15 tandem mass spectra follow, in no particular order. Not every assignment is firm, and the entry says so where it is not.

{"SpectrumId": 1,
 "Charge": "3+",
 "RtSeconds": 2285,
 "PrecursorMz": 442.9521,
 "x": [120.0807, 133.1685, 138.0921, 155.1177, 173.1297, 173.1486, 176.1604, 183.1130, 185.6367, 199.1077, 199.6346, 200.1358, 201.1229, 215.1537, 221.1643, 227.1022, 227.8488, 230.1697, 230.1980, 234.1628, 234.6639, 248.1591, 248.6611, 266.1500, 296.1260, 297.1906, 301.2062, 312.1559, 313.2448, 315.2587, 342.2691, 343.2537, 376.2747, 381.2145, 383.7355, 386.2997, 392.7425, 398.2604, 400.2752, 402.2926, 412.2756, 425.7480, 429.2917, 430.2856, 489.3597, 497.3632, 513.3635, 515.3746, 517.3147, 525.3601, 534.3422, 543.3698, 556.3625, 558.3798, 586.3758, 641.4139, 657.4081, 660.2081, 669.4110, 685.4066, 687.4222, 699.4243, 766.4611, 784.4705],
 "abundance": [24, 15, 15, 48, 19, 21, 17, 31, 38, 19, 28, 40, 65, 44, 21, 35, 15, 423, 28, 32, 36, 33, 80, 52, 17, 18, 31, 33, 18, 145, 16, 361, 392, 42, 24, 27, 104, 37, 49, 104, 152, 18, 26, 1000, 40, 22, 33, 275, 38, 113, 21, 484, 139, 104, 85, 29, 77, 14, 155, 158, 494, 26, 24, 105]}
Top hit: [TMT6plex]-ISLPES[Dehydrated]LK[TMT6plex] (75%); alternatively [TMT6plex]-ISLPE[Dehydrated]SLK[TMT6plex] (10%)
The doubt is over which residue is modified.
Marked peaks (best match): 376.2747 [y1]; 489.3597 [y2]; 558.3798 [y3]; 687.4222 [y4]; 784.4705 [y5]; 392.7425 [y5 2+]; 343.2537 [b1]; 430.2856 [b2]; 543.3698 [b3]; 669.4110 [y4-H2O]; 766.4611 [y5-H2O]; 383.7355 [y5-H2O 2+]; 412.2756 [b2-H2O]; 525.3601 [b3-H2O]; 315.2587 [a1]; 402.2926 [a2]; 515.3746 [a3]; 155.1177 [int. S[Dehydrated]L-CO]; 173.1297 [int. SL-CO]; 183.1130 [int. S[Dehydrated]L]; 199.1077 [int. PE-CO]; 201.1229 [int. SL]; 227.1022 [int. PE]; 296.1260 [int. PES[Dehydrated]]; 312.1559 [int. ES[Dehydrated]L]; 230.1697 [whole tag]

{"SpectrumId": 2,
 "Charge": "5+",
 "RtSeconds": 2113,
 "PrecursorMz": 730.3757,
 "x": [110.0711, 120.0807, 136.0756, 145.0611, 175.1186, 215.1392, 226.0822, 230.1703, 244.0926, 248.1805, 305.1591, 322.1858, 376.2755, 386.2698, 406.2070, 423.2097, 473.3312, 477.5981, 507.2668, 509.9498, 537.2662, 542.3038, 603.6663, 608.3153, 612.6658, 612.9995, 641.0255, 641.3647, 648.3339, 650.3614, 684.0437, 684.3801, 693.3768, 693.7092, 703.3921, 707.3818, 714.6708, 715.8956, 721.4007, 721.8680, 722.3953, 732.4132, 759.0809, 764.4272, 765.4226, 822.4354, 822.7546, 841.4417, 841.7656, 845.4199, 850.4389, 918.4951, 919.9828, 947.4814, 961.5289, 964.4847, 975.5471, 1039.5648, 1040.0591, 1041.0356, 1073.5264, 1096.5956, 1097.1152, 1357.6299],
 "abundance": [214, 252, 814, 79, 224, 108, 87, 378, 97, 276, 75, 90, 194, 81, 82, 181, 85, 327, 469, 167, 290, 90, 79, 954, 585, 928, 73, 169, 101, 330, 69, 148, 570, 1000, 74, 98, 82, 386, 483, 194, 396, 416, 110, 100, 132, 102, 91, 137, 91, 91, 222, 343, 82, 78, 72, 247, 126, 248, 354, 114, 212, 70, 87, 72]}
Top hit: [TMT6plex]-RPSC[Carbamidomethyl]DIDK[TMT6plex]PPPNIELTGN[Deamidated]GYNELTGQFR (75%); alternatively [TMT6plex]-RPSC[Carbamidomethyl]DIDK[TMT6plex]PPPN[Deamidated]IELTGNGYNELTGQFR (5%)
Marked peaks (best match): 175.1186 [y1]; 322.1858 [y2]; 507.2668 [y4]; 608.3153 [y5]; 721.4007 [y6]; 850.4389 [y7]; 964.4847 [y8]; 386.2698 [b1]; 845.4199 [b5]; 423.2097 [b5 2+]; 1073.5264 [b7]; 537.2662 [b7 2+]; 715.8956 [b8 2+]; 477.5981 [b8 3+]; 764.4272 [b9 2+]; 509.9498 [b9 3+]; 542.3038 [b10 3+]; 918.4951 [b12 2+]; 612.6658 [b12 3+]; 650.3614 [b13 3+]; 1039.5648 [b14 2+]; 693.3768 [b14 3+]; 305.1591 [y2-NH3]; 703.3921 [y6-H2O]; 707.3818 [b8-NH3 2+]; 215.1392 [int. LT]; 226.0822 [int. NE-H2O]; 244.0926 [int. NE]; 406.2070 [int. PPPN]; 648.3339 [int. PPPNIE]; 120.0807 [F immonium]; 136.0756 [Y immonium]; 230.1703 [whole tag]; 612.9995 [b12 3+ isotope]; 693.7092 [b14 3+ isotope]; 1040.0591 [b14 2+ isotope]

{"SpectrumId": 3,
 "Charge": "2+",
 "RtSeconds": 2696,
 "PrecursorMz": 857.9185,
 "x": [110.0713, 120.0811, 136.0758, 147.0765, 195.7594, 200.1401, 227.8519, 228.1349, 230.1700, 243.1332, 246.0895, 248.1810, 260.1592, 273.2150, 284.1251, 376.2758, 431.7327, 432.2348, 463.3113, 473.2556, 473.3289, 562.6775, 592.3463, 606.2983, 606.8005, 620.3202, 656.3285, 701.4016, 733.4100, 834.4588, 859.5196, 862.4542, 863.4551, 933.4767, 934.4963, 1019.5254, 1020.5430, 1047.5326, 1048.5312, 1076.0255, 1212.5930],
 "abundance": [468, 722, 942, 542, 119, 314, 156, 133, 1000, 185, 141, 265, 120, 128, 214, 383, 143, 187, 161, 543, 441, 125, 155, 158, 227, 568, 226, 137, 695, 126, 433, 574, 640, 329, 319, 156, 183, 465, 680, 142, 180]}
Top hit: [TMT6plex]-AGDFLEANYMNLQ (99%)
Chemical formula: C73[13C]4H116N17[15N]O24S
Calculated monoisotopic mass: 1713.8235 Da
Peptide ends: one end was not made by the enzyme
Marked peaks: 147.0765 [y1]; 260.1592 [y2]; 473.2556 [b3]; 620.3202 [b4]; 733.4100 [b5]; 862.4542 [b6]; 933.4767 [b7]; 1047.5326 [b8]; 243.1332 [y2-NH3]; 273.2150 [a1]; 834.4588 [a6]; 200.1401 [int. NL-CO]; 228.1349 [int. NL]; 246.0895 [int. MN]; 120.0811 [F immonium]; 136.0758 [Y immonium]; 230.1700 [whole tag]

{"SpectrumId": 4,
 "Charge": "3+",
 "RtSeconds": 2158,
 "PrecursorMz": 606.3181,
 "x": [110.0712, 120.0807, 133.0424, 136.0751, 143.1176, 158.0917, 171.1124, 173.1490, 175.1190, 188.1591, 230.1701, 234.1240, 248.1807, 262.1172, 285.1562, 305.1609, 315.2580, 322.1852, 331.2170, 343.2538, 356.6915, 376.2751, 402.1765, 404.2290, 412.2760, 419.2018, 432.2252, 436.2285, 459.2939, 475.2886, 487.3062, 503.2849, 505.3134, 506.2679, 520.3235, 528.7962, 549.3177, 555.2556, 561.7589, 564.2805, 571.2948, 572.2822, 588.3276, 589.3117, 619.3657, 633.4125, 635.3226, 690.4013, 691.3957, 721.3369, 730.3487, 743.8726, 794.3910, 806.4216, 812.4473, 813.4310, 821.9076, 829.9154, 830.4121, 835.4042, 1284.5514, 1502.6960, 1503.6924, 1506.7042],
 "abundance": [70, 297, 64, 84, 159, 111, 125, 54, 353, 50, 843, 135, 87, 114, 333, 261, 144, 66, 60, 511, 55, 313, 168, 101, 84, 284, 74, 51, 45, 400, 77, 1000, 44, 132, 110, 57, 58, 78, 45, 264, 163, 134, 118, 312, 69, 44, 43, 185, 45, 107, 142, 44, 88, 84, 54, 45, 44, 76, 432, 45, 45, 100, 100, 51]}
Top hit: [TMT6plex]-TAFQEALDAAGDK[TMT6plex] and a sodium ion in place of a proton (+21.982 Da), position not fixed by the fragments (40%)
Marked peaks: 376.2751 [y1]; 619.3657 [y4]; 690.4013 [y5]; 506.2679 [y8 2+]; 743.8726 [y12 2+]; 331.2170 [b1]; 549.3177 [b3]; 806.4216 [b5]; 120.0807 [F immonium]; 230.1701 [whole tag]

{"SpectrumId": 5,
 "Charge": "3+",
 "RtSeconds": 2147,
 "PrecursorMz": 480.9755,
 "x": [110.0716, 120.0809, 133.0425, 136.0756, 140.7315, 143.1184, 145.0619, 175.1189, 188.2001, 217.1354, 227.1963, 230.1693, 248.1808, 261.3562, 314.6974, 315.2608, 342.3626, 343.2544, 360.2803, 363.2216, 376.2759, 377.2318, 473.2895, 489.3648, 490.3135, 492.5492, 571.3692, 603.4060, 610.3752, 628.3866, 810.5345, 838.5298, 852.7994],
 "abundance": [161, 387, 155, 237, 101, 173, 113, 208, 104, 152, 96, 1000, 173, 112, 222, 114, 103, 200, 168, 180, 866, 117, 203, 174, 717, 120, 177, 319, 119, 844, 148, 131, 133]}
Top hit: [TMT6plex]-LK[Succinyl]GPLLNK[TMT6plex] (90%)
Chemical formula: C61[13C]8H119N13[15N]2O17
Calculated monoisotopic mass: 1439.9117 Da
Marked peaks: 376.2759 [y1]; 490.3135 [y2]; 603.4060 [y3]; 343.2544 [b1]; 571.3692 [b2]; 628.3866 [b3]; 314.6974 [b3 2+]; 363.2216 [b4 2+]; 838.5298 [b5]; 473.2895 [y2-NH3]; 610.3752 [b3-H2O]; 315.2608 [a1]; 810.5345 [a5]; 230.1693 [whole tag]

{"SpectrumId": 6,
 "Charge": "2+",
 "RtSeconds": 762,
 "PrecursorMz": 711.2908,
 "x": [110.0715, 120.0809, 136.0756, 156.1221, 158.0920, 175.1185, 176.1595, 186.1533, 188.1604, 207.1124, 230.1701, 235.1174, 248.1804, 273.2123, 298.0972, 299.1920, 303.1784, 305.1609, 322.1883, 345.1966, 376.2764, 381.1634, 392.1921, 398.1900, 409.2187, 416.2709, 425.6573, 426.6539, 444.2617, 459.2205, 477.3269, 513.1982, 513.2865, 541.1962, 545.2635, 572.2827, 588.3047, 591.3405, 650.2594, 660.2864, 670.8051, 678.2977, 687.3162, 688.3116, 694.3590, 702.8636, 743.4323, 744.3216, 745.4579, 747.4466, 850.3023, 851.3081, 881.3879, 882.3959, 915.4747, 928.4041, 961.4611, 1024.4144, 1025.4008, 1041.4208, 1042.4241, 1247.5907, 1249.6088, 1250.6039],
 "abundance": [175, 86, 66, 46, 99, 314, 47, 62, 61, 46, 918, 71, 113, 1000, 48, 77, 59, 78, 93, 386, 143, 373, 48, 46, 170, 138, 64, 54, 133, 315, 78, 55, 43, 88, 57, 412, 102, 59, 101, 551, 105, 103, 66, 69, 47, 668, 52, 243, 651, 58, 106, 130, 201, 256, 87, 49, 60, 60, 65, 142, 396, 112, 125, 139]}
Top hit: [TMT6plex]-C[Trioxidation]C[Carbamidomethyl]HGDYSFR (90%)
Chemical formula: C55[13C]4H85N16[15N]O20S2
Calculated monoisotopic mass: 1420.5703 Da
Marked peaks: 175.1185 [y1]; 322.1883 [y2]; 409.2187 [y3]; 572.2827 [y4]; 687.3162 [y5]; 744.3216 [y6]; 881.3879 [y7]; 1041.4208 [y8]; 381.1634 [b1]; 541.1962 [b2]; 850.3023 [b5]; 425.6573 [b5 2+]; 158.0920 [y1-NH3]; 305.1609 [y2-NH3]; 392.1921 [y3-NH3]; 513.1982 [a2]; 650.2594 [a3]; 110.0715 [H immonium]; 120.0809 [F immonium]; 136.0756 [Y immonium]; 230.1701 [whole tag]

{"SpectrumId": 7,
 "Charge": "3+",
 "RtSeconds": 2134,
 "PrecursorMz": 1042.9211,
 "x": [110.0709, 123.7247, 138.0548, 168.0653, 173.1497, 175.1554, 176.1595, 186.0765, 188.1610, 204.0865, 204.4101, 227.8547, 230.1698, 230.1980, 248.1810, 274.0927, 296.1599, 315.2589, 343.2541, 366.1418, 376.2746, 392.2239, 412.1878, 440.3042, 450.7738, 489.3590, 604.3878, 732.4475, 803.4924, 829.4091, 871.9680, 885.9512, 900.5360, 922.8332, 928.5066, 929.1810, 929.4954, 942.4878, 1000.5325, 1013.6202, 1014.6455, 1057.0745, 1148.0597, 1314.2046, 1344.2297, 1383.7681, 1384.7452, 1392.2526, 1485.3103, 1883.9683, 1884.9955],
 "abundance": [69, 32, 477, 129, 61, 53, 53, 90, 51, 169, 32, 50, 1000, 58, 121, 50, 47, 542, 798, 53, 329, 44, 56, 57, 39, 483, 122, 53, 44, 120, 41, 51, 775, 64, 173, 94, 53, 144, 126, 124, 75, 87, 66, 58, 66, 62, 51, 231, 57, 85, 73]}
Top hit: [TMT6plex]-LPPTTTC[Carbamidomethyl]QQQK[TMT6plex]EELLPAQDIK[TMT6plex] selected as M+1 (99%)
Chemical formula: C129[13C]12H236N31[15N]3O42S
Calculated monoisotopic mass: 3124.7411 Da
Marked peaks: 376.2746 [y1]; 489.3590 [y2]; 604.3878 [y3]; 732.4475 [y4]; 803.4924 [y5]; 900.5360 [y6]; 450.7738 [y6 2+]; 1013.6202 [y7]; 1392.2526 [y20 2+]; 928.5066 [y20 3+]; 343.2541 [b1]; 440.3042 [b2]; 1000.5325 [b7]; 1057.0745 [b14 2+]; 315.2589 [a1]; 296.1599 [int. PPT]; 230.1698 [whole tag]

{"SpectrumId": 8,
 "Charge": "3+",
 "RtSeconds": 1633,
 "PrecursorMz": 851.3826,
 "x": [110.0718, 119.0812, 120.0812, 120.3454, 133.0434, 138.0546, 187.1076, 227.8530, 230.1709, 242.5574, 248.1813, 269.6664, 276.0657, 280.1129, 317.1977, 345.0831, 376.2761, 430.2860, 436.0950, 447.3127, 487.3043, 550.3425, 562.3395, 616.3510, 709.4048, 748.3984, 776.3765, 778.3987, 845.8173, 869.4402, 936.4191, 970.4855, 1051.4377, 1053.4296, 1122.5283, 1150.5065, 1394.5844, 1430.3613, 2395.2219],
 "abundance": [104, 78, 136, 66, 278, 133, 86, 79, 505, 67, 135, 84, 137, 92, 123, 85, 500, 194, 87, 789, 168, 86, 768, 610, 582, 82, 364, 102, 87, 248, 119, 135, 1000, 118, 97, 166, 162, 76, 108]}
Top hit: [TMT6plex]-SLGEC[Carbamidomethyl]C[Carbamidomethyl]DVEDSTTC[Carbamidomethyl]FN[Deamidated]AK[TMT6plex] (99%)
Chemical formula: C98[13C]8H168N24[15N]2O40S3
Calculated monoisotopic mass: 2551.1282 Da
Marked peaks: 376.2761 [y1]; 447.3127 [y2]; 562.3395 [y3]; 709.4048 [y4]; 869.4402 [y5]; 970.4855 [y6]; 317.1977 [b1]; 430.2860 [b2]; 487.3043 [b3]; 616.3510 [b4]; 776.3765 [b5]; 936.4191 [b6]; 1051.4377 [b7]; 1150.5065 [b8]; 1394.5844 [b10]; 1053.4296 [y16-NH3 2+]; 276.0657 [int. C[Carbamidomethyl]D]; 436.0950 [int. C[Carbamidomethyl]C[Carbamidomethyl]D]; 120.0812 [F immonium]; 133.0434 [C(cam) immonium]; 230.1709 [whole tag]

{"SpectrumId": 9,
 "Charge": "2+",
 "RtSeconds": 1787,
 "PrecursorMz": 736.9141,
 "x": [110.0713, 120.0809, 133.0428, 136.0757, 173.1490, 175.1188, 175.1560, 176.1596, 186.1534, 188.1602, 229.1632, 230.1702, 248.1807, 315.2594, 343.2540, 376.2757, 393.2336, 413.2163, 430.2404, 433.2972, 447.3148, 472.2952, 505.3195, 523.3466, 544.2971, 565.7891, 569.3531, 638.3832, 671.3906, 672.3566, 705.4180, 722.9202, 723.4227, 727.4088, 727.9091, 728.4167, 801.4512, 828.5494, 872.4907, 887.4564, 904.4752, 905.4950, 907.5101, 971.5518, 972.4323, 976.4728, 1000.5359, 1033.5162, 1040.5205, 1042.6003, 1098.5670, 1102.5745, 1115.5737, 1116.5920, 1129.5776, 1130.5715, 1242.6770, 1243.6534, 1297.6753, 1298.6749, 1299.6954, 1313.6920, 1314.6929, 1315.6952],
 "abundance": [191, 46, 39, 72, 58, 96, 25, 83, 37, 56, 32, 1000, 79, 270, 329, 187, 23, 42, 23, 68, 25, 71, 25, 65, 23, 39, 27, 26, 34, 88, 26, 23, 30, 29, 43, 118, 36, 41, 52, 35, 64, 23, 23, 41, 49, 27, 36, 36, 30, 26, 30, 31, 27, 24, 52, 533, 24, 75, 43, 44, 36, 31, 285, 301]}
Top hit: [TMT6plex]-LEISEAVAPGTR selected as M+1 (90%)
Chemical formula: C61[13C]4H111N16[15N]O21
Calculated monoisotopic mass: 1470.8245 Da
Marked peaks: 175.1188 [y1]; 430.2404 [y4]; 671.3906 [y7]; 887.4564 [y9]; 1000.5359 [y10]; 1129.5776 [y11]; 343.2540 [b1]; 472.2952 [b2]; 801.4512 [b5]; 872.4907 [b6]; 971.5518 [b7]; 1042.6003 [b8]; 413.2163 [y4-NH3]; 315.2594 [a1]; 727.4088 [precursor-H2O 2+]; 727.9091 [precursor-NH3 2+]; 230.1702 [whole tag]; 728.4167 [precursor-NH3 2+ isotope]; 1130.5715 [y11 isotope]

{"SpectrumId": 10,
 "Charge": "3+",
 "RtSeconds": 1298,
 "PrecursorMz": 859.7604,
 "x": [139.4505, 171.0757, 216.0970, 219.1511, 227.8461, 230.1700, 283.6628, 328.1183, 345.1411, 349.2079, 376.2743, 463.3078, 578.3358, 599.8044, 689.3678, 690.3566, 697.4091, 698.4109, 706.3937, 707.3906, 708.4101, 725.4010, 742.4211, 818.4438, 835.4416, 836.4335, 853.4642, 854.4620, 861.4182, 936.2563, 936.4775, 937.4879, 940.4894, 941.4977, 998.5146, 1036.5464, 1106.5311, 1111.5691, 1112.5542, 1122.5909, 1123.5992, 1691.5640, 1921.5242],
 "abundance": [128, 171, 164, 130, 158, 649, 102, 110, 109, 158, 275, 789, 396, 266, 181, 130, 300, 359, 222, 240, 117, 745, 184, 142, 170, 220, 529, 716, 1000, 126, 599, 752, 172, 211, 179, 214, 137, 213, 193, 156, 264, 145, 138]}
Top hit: [TMT6plex]-VDN[Ammonia-loss]ALQSGNSQESVTEQDSK[TMT6plex] (65%); alternatively [TMT6plex]-VDNALQ[Ammonia-loss]SGNSQESVTEQDSK[TMT6plex] (5%)
The doubt is over which residue is modified.
Marked peaks (best match): 376.2743 [y1]; 463.3078 [y2]; 578.3358 [y3]; 706.3937 [y4]; 835.4416 [y5]; 936.4775 [y6]; 1122.5909 [y8]; 690.3566 [y10 2+]; 725.4010 [b5]; 853.4642 [b6]; 940.4894 [b7]; 1111.5691 [b9]; 689.3678 [y4-NH3]; 707.3906 [b5-H2O]; 836.4335 [b6-NH3]; 697.4091 [a5]; 216.0970 [int. QS]; 345.1411 [int. SQE]; 230.1700 [whole tag]

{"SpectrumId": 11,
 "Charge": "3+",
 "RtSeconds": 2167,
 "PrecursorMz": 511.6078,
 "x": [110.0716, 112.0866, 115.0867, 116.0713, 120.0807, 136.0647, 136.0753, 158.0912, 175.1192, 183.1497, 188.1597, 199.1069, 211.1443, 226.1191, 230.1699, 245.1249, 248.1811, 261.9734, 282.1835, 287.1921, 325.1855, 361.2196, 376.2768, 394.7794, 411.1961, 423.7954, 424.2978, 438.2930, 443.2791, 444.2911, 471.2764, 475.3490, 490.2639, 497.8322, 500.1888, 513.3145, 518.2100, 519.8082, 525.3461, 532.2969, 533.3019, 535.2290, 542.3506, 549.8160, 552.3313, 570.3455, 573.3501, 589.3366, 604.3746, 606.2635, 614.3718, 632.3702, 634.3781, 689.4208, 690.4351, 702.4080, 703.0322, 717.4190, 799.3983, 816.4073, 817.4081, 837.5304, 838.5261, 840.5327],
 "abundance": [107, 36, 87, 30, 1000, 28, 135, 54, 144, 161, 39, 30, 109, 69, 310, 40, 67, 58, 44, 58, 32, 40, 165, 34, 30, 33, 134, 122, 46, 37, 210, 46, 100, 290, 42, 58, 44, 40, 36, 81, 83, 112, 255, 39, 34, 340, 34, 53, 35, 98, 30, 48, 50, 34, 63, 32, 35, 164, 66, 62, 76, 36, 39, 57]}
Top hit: [TMT6plex]-GPSVFPLAP[Oxidation]C[Carbamidomethyl]SR (75%)
Marked peaks: 175.1192 [y1]; 535.2290 [y4]; 606.2635 [y5]; 816.4073 [y7]; 287.1921 [b1]; 471.2764 [b3]; 570.3455 [b4]; 717.4190 [b5]; 158.0912 [y1-NH3]; 245.1249 [y2-NH3]; 552.3313 [b4-H2O]; 443.2791 [a3]; 542.3506 [a4]; 689.4208 [a5]; 282.1835 [int. PLA]; 112.0866 [R-NH3 immonium]; 120.0807 [F immonium]; 230.1699 [whole tag]

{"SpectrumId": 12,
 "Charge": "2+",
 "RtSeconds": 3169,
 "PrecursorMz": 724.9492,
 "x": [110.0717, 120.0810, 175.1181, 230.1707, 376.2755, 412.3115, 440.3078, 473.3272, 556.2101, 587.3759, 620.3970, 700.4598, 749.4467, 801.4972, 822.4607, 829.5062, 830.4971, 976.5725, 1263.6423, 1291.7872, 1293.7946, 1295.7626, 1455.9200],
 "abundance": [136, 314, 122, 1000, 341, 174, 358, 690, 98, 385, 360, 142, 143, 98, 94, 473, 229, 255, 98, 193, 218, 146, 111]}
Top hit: [TMT6plex]-PLFLEFPK[TMT6plex] (99%)
Chemical formula: C67[13C]8H115N11[15N]2O15
Calculated monoisotopic mass: 1447.8845 Da
Marked peaks: 376.2755 [y1]; 473.3272 [y2]; 620.3970 [y3]; 749.4467 [y4]; 440.3078 [b2]; 587.3759 [b3]; 700.4598 [b4]; 829.5062 [b5]; 976.5725 [b6]; 412.3115 [a2]; 120.0810 [F immonium]; 230.1707 [whole tag]

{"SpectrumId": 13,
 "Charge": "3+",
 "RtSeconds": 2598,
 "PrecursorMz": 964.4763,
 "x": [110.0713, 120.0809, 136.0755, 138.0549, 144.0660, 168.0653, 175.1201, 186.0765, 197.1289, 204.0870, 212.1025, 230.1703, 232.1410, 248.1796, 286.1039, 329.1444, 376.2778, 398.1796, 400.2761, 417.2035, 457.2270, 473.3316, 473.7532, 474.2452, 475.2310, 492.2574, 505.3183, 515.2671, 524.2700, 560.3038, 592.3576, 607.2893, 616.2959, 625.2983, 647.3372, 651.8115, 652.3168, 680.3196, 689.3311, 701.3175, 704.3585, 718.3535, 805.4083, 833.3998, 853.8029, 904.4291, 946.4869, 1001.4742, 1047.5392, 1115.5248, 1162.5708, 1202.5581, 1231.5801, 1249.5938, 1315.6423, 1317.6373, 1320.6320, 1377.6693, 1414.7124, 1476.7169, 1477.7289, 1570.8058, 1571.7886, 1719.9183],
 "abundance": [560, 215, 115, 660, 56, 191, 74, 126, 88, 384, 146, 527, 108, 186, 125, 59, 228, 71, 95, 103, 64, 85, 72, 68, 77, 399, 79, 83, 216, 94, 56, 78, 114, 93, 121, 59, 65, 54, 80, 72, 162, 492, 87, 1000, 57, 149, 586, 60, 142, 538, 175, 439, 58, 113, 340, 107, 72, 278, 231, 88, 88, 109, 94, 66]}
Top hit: [TMT6plex]-AVC[Carbamidomethyl]SGEITDSAGVVLSPNWPEPYGR selected as M+1 (99%)
Chemical formula: C124[13C]4H197N32[15N]O41S
Calculated monoisotopic mass: 2889.4170 Da
Marked peaks: 175.1201 [y1]; 232.1410 [y2]; 492.2574 [y4]; 718.3535 [y6]; 904.4291 [y7]; 1115.5248 [y9]; 1202.5581 [y10]; 1315.6423 [y11]; 1414.7124 [y12]; 1570.8058 [y14]; 400.2761 [b2]; 560.3038 [b3]; 647.3372 [b4]; 704.3585 [b5]; 833.3998 [b6]; 946.4869 [b7]; 1047.5392 [b8]; 1162.5708 [b9]; 1249.5938 [b10]; 1320.6320 [b11]; 1377.6693 [b12]; 1476.7169 [b13]; 474.2452 [y4-H2O]; 475.2310 [y4-NH3]; 701.3175 [y6-NH3]; 1231.5801 [b10-H2O]; 805.4083 [a6]; 212.1025 [int. PN]; 398.1796 [int. PNW]; 136.0755 [Y immonium]; 230.1703 [whole tag]; 1477.7289 [b13 isotope]

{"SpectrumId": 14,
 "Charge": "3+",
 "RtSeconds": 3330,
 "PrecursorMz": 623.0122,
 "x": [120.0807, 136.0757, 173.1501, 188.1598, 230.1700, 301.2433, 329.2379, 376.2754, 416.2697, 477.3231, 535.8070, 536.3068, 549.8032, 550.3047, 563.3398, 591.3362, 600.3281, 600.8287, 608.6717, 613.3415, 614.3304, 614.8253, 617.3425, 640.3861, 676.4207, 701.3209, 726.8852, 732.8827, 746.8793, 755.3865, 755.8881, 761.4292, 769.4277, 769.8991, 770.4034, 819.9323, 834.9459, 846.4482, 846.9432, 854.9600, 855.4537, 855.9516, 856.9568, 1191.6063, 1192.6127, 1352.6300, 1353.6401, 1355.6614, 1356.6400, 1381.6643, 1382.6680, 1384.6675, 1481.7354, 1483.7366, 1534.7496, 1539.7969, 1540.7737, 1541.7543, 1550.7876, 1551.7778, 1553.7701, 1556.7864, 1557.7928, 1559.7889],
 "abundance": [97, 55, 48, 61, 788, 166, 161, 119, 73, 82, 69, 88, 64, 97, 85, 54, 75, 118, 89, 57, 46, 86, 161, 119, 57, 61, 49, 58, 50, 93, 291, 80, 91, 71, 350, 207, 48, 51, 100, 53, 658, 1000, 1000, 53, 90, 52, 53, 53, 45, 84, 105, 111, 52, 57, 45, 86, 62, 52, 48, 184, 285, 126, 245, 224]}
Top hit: [TMT6plex]-VSFLSALEEYTK[TMT6plex] with a sodium ion in place of a proton (+21.982 Da); the site is not settled (40%)
Marked peaks: 376.2754 [y1]; 477.3231 [y2]; 640.3861 [y3]; 769.4277 [y4]; 1191.6063 [y8]; 769.8991 [y11 2+]; 329.2379 [b1]; 416.2697 [b2]; 563.3398 [b3]; 676.4207 [b4]; 301.2433 [a1]; 617.3425 [precursor-NH3 3+]; 120.0807 [F immonium]; 136.0757 [Y immonium]; 230.1700 [whole tag]

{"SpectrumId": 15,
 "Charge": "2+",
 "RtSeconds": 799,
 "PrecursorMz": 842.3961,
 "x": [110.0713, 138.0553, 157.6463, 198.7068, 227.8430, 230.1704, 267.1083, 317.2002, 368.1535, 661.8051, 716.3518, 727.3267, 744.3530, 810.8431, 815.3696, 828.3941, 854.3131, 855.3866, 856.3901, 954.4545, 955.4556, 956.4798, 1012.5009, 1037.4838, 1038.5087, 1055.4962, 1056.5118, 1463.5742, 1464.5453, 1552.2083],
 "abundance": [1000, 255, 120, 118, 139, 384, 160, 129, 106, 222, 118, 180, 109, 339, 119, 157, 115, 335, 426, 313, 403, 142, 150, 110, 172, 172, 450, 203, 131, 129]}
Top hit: [TMT6plex]-SYSC[Carbamidomethyl]QVTHEGSTV (85%)
Chemical formula: C67[13C]4H111N18[15N]O26S
Calculated monoisotopic mass: 1682.7773 Da
Peptide ends: one end was not made by the enzyme
Marked peaks: 317.2002 [b1]; 727.3267 [b4]; 855.3866 [b5]; 954.4545 [b6]; 1055.4962 [b7]; 1037.4838 [b7-H2O]; 368.1535 [int. THE]; 110.0713 [H immonium]; 230.1704 [whole tag]

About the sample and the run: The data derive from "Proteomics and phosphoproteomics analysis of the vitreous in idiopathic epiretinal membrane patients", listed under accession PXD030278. Sample species: Homo sapiens. Vitreous lysed with protease and phosphatase inhibitors, acetone-precipitated, trypsin-digested, TMT-labelled, high-pH RP fractionated into 9 fractions, IMAC phosphopeptide enrichment; nanoLC-MS/MS on Orbitrap Exploris 480 with FAIMS, DDA HCD. Experimental condition: material: vitreous humor. Protease used: trypsin. These are HCD spectra acquired on Orbitrap Exploris 480.